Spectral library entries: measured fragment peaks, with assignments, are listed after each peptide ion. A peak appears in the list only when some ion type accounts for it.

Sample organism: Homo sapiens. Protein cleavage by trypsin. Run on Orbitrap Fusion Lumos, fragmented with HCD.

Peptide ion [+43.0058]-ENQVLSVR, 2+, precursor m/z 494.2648
815.469|31 y7
798.443|12 y7-17
701.427|19 y6
573.371|64 y5
474.303|100 y4
361.220|50 y3
344.192|8 y3-17
287.099|11 b2
274.188|11 y2
257.162|8 y2-17
175.119|55 y1
173.056|45 b1
158.093|12 y1-17
145.061|31 a1
102.055|30 Imm-E
101.071|18 Imm-Q
Estimated confidence: very likely, 90%